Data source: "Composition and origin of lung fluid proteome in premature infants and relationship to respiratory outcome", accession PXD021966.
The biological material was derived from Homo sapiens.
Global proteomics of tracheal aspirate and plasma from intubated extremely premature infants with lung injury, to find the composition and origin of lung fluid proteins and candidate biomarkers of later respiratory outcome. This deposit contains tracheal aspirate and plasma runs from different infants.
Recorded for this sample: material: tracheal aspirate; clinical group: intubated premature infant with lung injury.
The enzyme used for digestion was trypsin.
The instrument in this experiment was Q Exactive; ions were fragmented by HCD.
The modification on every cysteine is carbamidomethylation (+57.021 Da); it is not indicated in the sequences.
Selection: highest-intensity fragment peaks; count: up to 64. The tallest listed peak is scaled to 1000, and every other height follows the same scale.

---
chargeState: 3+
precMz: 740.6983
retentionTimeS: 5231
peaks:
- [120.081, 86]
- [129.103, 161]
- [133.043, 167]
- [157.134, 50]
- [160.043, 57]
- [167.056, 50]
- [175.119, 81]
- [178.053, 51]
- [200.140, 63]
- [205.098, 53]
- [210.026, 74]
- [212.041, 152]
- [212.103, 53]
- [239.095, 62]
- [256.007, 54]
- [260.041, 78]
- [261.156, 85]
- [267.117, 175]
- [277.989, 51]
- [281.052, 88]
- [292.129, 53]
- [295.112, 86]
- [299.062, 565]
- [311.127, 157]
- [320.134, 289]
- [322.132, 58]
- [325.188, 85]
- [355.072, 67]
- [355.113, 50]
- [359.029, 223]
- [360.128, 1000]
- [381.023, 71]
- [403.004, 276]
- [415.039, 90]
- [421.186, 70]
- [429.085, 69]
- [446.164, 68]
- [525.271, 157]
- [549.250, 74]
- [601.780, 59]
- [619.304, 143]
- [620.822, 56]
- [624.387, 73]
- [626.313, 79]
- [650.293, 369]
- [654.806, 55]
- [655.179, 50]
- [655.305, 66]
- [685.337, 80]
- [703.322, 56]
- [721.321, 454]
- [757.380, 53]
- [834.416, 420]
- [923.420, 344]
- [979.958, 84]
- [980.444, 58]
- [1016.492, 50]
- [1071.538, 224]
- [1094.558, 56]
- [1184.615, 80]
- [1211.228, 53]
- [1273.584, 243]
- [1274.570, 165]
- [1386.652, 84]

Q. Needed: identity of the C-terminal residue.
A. The residue is arginine (R).

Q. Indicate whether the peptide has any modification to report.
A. Nope.

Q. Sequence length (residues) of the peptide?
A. The peptide is 19 residues long.

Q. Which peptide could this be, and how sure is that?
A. KWELEACVDAALLATQMDR (99%)

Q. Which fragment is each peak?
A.
- 133.043: imm(C(cam))
- 175.119: y1
- 421.186: y3
- 549.250: y4
- 601.780: b10^2+
- 650.293: y5
- 685.337: b12-17^2+
- 703.322: y6-18
- 721.321: y6
- 757.380: b6
- 834.416: y7
- 1016.492: b8
- 1273.584: b11
- 1386.652: b12